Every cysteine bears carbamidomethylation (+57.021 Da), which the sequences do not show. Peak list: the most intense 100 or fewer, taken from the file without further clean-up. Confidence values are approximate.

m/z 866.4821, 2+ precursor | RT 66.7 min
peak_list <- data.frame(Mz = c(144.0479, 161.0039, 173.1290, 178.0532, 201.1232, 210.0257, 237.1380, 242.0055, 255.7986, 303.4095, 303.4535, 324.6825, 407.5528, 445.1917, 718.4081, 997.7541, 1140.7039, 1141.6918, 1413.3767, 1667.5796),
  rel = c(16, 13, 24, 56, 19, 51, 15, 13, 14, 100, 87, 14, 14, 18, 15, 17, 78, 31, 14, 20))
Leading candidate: SLEDFPLLVDKLSQK
Match probability: 90%
Calculated mass: 1730.9455 Da
Mass error: +2.4 ppm
Intensity explained: 25%
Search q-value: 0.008
Protein match: Exosome complex exonuclease RRP44 (Dvir\GJ23805, B4LXN5)
Species: Drosophila virilis
Order taken from the database: S1-L2, E3-D4, P6-V9, D10-K15
Peak assignments:
| m/z | ion |
|---|---|
| 173.1290 | a2 |
| 201.1232 | b2 |
| 445.1917 | b4 |
| 718.4081 | y6 |
| 1140.7039 | y10 |

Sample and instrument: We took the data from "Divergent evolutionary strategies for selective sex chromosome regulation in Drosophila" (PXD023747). Derived from Drosophila virilis. Recorded for this sample: treatment: FLAG-only control pull-down; extract: anti-FLAG affinity purification, on-bead tryptic digest. Proteolysis: trypsin. For these measurements the instrument was Q Exactive HF and fragmentation was done by HCD.